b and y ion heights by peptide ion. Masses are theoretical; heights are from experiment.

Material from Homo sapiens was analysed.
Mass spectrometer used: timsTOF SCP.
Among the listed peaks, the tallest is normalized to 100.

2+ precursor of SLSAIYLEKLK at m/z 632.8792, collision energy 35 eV
260.1969	35	y2
288.1554	60	b3
359.1925	100	b4
517.3344	79	y4
630.4185	51	y5
793.4818	57	y6
906.5659	59	y7
977.6030	32	y8
1064.6350	83	y9

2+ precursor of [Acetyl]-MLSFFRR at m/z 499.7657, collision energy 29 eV
287.1424	51	b2
331.2201	44	y2
374.1744	67	b3
478.2885	100	y3
625.3569	78	y4
712.3889	74	y5
824.4124	60	b6
825.4730	50	y6

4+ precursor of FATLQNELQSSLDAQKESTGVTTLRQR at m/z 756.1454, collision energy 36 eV
219.1128	36	b2
303.1775	38	y2
320.1605	32	b3
433.2445	29	b4
559.8174	15	y10^2+
561.3031	5	b5
624.3387	36	y11^2+
675.3461	17	b6
688.3862	39	y12^2+
752.4155	19	y13^2+
787.9341	38	y14^2+
804.3887	11	b7
845.4476	10	y15^2+
901.9896	52	y16^2+
930.5479	25	y8
945.5056	45	y17^2+
989.0216	40	y18^2+
1053.0509	100	y19^2+

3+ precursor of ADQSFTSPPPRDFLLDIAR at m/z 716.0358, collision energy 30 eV
315.1299	23	b3
359.2401	36	y3
402.1619	32	b4
474.2671	88	y4
549.2303	21	b5
559.8195	35	y9^2+
587.3511	43	y5
608.3458	56	y10^2+
650.2780	40	b6
656.8723	14	y11^2+
700.4352	27	y6
705.3986	58	y12^2+
737.3101	55	b7
748.9146	42	y13^2+
799.4385	100	y14^2+
872.9727	45	y15^2+
916.4887	33	y16^2+
931.4156	35	b9

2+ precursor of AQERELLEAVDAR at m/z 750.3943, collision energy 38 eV
246.1561	100	y2
329.1456	86	b3
361.1830	68	y3
485.2467	75	b4
531.2885	62	y5
614.2892	42	b5
660.3311	21	y6
727.3734	42	b6
773.4152	55	y7
840.4574	38	b7
886.4993	68	y8
969.5000	55	b8
1040.5371	23	b9

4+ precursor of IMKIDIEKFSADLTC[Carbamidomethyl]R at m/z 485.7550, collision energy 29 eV
335.1496	100	y2
373.2268	28	b3
436.1973	51	y3
485.2266	53	y8^2+
486.3109	31	b4
549.2814	12	y4
559.8176	39	b9^2+
601.3378	39	b5
664.3083	27	y5
735.3454	24	y6
822.3774	22	y7
969.4459	32	y8
971.5594	24	b8
1097.5408	12	y9

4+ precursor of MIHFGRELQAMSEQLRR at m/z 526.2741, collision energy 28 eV
245.1318	46	b2
286.6850	61	y4^2+
382.1907	55	b3
444.3041	77	y3
495.7611	55	y8^2+
559.7904	100	y9^2+
572.3627	16	y4
616.3324	55	y10^2+
680.8537	48	y11^2+
701.4053	62	y5
788.4373	36	y6
860.9492	54	y14^2+

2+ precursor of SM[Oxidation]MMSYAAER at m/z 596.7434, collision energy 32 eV
235.0747	100	b2
304.1616	19	y2
366.1152	88	b3
375.1987	88	y3
446.2358	30	y4
497.1557	51	b4
609.2991	53	y5
696.3311	100	y6
827.3716	52	y7
958.4121	37	y8

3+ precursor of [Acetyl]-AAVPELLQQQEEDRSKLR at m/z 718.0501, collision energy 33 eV
284.1605	95	b3
288.2030	23	y2
330.2192	83	y5^2+
416.2980	48	y3
503.3300	44	y4
510.2558	35	b5
516.7753	71	y8^2+
580.8046	80	y9^2+
623.3399	16	b6
644.8339	36	y10^2+
659.4311	33	y5
708.8632	49	y11^2+
765.4052	46	y12^2+
774.4581	30	y6
821.9472	32	y13^2+
825.4101	36	b14^2+
864.4825	23	b8
886.4685	59	y14^2+
934.9949	100	y15^2+
984.5291	7	y16^2+
989.5156	44	b17^2+
1020.0476	15	y17^2+
1120.5997	19	b10

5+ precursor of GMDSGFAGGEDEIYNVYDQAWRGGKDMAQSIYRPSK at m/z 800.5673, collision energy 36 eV
304.0962	41	b3
331.1976	54	y3
391.1282	34	b4
448.1497	28	b5
487.2987	20	y4
489.7720	100	y8^2+
590.8108	31	y10^2+
595.2181	41	b6
648.3243	42	y11^2+
650.3621	49	y5
666.2552	51	b7
723.2767	25	b8
763.4461	54	y6
780.2981	34	b9
847.4438	44	y15^2+
850.4781	32	y7
909.3407	30	b10
940.4834	44	y16^2+
976.0020	46	y17^2+
978.5367	17	y8
1040.0312	14	y18^2+
1049.5739	30	y9
1153.4103	25	b12
1179.0764	37	y20^2+
1266.4943	27	b13

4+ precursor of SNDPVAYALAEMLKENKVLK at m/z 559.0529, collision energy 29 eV
260.1969	64	y2
317.1092	49	b3
359.2653	67	y3
414.1619	36	b4
513.2303	67	b5
584.2675	77	b6
616.3575	100	y10^2+
651.8762	98	y11^2+
730.4457	76	y6
747.3308	22	b7
858.5407	67	y7
860.9869	70	y15^2+
931.4520	52	b9
971.6248	27	y8
1002.4891	24	b10